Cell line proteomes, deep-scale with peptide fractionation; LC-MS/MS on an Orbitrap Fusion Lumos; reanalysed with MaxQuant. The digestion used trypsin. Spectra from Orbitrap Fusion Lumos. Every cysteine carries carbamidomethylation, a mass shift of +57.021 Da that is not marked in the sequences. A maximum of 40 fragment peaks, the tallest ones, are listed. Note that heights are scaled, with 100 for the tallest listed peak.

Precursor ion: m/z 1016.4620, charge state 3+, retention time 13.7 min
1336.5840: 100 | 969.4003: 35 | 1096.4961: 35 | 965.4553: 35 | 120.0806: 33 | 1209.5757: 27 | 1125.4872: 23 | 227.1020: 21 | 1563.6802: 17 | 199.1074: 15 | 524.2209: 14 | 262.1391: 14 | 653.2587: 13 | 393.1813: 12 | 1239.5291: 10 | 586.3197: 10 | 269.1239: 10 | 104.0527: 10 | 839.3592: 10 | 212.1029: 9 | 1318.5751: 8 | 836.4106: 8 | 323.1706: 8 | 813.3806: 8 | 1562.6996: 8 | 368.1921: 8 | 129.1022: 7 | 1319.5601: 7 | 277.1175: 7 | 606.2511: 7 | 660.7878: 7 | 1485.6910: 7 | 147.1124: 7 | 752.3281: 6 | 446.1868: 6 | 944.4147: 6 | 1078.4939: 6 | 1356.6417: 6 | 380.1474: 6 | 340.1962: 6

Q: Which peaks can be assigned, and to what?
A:
y12+	1336.58
y8+	969.40
b9+	1096.50
b8+	965.46
imm(F)	120.08
b10+	1209.58
y10+	1125.49
int EP	227.10
int EP-CO	199.11
y2+	262.14
y3+	393.18
y11+	1239.53
b5+	586.32
int PNG	269.12
imm(M)	104.05
int PN	212.10
y12-H2O+	1318.58
b7+	836.41
int PNGV	368.19
y1-H2O+	129.10
y12-NH3+	1319.56
int FE	277.12
b12+	1485.69
y1+	147.11
b9-H2O+	1078.49
b11+	1356.64
int SYE	380.15

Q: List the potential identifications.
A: KTENISYEMLFEPEPNGVNSVEM[+15.9949]MDK
Confidence: very likely
Other possibilities: KTENISYEMLFEPEPNGVNSVEMM[+15.9949]DK (long shot)
Same sequence; the site is what is uncertain.

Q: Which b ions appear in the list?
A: b5, b7, b8, b9, b10, b11 and b12.

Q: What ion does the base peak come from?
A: The peak at m/z 1336.5840 is y12+: the last 12 residues (PNGVNSVEMMDK), charge 1+.